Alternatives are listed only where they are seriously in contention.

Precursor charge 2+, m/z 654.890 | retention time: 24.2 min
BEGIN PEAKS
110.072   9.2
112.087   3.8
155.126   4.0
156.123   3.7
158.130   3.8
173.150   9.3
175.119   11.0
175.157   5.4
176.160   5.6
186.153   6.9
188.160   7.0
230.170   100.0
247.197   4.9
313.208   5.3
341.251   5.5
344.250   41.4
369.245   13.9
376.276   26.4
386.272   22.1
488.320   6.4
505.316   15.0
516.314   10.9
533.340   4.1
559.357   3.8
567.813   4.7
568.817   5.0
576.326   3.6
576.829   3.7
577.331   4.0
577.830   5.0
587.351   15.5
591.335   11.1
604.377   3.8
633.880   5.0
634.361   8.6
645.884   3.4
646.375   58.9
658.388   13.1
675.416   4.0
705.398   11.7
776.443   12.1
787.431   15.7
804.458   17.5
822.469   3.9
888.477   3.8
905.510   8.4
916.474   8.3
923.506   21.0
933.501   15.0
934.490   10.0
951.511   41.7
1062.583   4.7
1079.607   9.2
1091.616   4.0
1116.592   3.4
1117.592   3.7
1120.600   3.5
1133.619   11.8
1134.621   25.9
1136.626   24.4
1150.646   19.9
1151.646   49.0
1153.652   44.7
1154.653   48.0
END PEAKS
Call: [TMT6plex]-RFAAEEK[TMT6plex] 0.99
Molecular formula: C53[13C]8H99N13[15N]2O16
Theoretical neutral mass: 1307.7603 Da
Bonds covered: 6 of 6
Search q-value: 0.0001
From protein: Titin (Ttn, A2ASS6)
Position in protein: 10349-10355
Organism: Mus musculus
Observed mass: 1307.765 Da
Residues the ladder does not order: none
Fragment assignments: 376.276 y1 | 505.316 y2 | 634.361 y3 | 705.398 y4 | 776.443 y5 | 923.506 y6 | 386.272 b1 | 533.340 b2 | 604.377 b3 | 675.416 b4 | 804.458 b5 | 933.501 b6 | 516.314 b2-NH3 | 587.351 b3-NH3 | 658.388 b4-NH3 | 787.431 b5-NH3 | 916.474 b6-NH3 | 905.510 a6 | 645.884 p-H2O++ | 646.375 p-NH3++ | 112.087 R-NH3 immonium | 230.170 whole tag

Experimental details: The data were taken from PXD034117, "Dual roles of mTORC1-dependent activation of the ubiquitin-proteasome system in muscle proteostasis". Sample source (organism): Mus musculus. The proteins had been digested by trypsin. Recorded on Q Exactive HF.